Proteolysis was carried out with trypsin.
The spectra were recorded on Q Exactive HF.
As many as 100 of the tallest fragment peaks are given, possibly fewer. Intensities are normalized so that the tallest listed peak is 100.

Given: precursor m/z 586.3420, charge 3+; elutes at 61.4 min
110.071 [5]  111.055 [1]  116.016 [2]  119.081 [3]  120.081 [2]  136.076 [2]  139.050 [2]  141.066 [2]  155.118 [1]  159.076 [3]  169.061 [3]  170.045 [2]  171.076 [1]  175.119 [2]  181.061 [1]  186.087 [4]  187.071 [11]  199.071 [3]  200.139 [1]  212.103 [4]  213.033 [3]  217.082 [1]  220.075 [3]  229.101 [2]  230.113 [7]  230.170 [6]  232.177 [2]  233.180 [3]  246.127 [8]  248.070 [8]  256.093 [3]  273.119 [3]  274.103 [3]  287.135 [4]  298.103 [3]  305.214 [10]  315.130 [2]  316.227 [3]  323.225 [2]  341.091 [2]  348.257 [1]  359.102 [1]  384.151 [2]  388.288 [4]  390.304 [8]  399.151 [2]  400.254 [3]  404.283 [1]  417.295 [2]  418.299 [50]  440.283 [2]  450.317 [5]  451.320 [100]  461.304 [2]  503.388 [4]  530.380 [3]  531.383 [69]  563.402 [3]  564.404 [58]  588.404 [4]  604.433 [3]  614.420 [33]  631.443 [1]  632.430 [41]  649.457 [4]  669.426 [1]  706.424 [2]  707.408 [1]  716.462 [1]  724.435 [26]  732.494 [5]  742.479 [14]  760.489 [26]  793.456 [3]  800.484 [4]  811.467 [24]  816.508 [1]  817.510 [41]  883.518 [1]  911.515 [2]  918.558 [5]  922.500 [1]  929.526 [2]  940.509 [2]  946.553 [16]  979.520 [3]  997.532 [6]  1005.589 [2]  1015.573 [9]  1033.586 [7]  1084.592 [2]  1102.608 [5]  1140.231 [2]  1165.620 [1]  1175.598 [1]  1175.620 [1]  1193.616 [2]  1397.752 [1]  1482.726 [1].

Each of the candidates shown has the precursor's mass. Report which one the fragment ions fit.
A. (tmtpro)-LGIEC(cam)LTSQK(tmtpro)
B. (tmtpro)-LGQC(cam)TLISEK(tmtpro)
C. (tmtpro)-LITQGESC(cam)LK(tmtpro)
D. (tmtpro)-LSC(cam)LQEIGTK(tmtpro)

Result: C, (tmtpro)-LITQGESC(cam)LK(tmtpro).

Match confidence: firm, 99%
Peak labels:
159.076	internal-GE-CO
169.061	internal-GE-H2O
186.087	internal-QG
187.071	internal-GE
199.071	internal-ES-H2O
212.103	internal-TQ-H2O
217.082	internal-ES
220.075	internal-SC(cam)-CO
230.113	internal-TQ
248.070	internal-SC(cam)
256.093	internal-GES-H2O
274.103	internal-GES
287.135	internal-TQG
305.214	intact tag
315.130	internal-QGE
390.304	a1
418.299	b1
451.320	y1
503.388	a2
531.383	b2
564.404	y2
604.433	a3
614.420	b3-H2O
632.430	b3
706.424	y3-H2O
707.408	y3-NH3
724.435	y3
732.494	a4
742.479	b4-H2O
760.489	b4
793.456	y4-H2O
800.484	b5-NH3
811.467	y4
817.510	b5
918.558	a6
922.500	y5-H2O
929.526	b6-NH3
940.509	y5
946.553	b6
979.520	y6-H2O
997.532	y6
1005.589	a7
1015.573	b7-H2O
1033.586	b7
1165.620	a8
1175.598	b8-H2O
1193.616	b8